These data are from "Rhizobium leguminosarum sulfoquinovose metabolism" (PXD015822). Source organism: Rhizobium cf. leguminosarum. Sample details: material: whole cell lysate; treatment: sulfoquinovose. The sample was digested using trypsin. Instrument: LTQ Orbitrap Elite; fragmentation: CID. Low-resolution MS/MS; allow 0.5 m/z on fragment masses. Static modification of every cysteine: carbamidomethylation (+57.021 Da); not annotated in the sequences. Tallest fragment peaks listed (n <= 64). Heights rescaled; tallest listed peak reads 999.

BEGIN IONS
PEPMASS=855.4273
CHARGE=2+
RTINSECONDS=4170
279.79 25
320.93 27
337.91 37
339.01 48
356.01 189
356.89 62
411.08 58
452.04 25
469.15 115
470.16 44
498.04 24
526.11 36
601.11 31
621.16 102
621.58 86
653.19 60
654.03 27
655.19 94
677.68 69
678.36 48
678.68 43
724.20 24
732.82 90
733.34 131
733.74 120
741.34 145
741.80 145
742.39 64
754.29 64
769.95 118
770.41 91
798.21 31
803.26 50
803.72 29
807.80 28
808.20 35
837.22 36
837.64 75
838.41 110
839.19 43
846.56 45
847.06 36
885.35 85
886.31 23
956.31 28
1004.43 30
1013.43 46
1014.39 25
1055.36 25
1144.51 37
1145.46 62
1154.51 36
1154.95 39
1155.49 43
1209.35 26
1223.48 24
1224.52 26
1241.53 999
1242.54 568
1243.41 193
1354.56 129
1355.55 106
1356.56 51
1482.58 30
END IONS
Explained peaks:
m/z 411.08: y3
m/z 526.11: y4
m/z 655.19: y5
m/z 754.29: y6
m/z 885.35: y7
m/z 1013.43: y8
m/z 1144.51: y9
m/z 1241.53: y10
m/z 621.16: y10(2+)
m/z 1354.56: y11
m/z 1482.58: y12
m/z 741.80: y12(2+)
m/z 356.01: b3
m/z 469.15: b4
m/z 956.31: b8
m/z 1055.36: b9
m/z 1223.48: y10-18
m/z 1224.52: y10-17
m/z 732.82: y12-18(2+)
m/z 339.01: b3-17
m/z 356.89: b3 isotope
m/z 470.16: b4 isotope
m/z 886.31: y7 isotope
m/z 1014.39: y8 isotope
m/z 1242.54: y10 isotope
m/z 1355.55: y11 isotope
ID: NLQLPMQMVEDHVR, secure
Elemental formula: C72H120N22O22S2
Error: +0.7 ppm
Explained intensity: 59%
Bonds covered: 10 of 13
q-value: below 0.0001